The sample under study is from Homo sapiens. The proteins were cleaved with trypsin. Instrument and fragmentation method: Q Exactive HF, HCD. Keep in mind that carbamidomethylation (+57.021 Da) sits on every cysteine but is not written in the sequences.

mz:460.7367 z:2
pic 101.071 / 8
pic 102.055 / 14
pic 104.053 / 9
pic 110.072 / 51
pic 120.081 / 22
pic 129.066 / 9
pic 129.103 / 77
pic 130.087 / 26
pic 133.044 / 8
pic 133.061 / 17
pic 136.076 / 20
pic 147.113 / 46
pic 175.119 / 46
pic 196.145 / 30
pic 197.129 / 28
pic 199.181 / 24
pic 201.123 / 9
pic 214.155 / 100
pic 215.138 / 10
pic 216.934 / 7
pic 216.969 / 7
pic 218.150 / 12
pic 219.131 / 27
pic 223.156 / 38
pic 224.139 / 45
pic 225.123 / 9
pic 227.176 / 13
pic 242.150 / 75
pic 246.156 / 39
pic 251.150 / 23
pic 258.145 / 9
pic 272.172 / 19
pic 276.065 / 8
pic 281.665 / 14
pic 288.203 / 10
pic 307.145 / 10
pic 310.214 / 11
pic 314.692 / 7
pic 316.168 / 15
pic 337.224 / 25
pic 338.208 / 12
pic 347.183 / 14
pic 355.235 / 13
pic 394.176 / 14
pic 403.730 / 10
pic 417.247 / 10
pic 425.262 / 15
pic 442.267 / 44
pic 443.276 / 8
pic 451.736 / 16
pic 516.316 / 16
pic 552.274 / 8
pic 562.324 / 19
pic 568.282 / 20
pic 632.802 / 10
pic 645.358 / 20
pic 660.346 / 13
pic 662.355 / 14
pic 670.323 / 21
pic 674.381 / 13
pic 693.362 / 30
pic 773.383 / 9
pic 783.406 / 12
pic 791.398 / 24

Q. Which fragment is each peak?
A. 110.072 [H immonium]; 129.103 [y1-18]; 130.087 [y1-17]; 133.044 [C(cam) immonium]; 136.076 [Y immonium]; 147.113 [y1]; 223.156 [a2]; 251.150 [b2]; 307.145 [y2]; 394.176 [y3]; 451.736 [prec-18^2+]; 670.323 [y5]; 783.406 [y6]

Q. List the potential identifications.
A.
* HIYLSCK (0.99)

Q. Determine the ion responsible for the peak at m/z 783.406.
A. The annotation at m/z 783.406 is y6, which stands for the last 6 residues (IYLSCK), charge 1+.

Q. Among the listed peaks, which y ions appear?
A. y1, y2, y3, y5 and y6.

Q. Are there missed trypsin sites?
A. The peptide contains none.

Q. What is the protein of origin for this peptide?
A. Protein EFR3 homolog B (EFR3B, Q9Y2G0), residues 528 to 534.